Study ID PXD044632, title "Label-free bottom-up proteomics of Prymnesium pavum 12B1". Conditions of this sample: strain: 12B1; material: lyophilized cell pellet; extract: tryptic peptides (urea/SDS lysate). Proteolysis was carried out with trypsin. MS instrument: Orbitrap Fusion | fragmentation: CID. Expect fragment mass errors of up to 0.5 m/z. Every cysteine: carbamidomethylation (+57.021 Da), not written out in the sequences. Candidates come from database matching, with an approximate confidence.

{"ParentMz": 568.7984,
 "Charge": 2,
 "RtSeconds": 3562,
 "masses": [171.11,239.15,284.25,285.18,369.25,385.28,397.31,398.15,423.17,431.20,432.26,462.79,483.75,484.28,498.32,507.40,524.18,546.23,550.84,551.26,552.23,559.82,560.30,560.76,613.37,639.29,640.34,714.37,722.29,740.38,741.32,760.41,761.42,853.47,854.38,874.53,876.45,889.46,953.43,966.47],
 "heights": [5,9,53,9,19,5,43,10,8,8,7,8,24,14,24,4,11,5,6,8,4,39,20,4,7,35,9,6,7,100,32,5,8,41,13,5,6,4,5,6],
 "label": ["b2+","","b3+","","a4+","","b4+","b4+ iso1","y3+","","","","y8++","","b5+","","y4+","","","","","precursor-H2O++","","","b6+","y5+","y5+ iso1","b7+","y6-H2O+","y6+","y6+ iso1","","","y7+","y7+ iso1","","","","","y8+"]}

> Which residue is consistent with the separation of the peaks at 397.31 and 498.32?
A difference of 101.01 is observed; it matches threonine (T), residue mass 101.05.

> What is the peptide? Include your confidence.
GLLITDTTM(+15.99)R, confident, 99%

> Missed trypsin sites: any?
Count: 0.

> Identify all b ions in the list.
b2, b3, b4, b5, b6 and b7.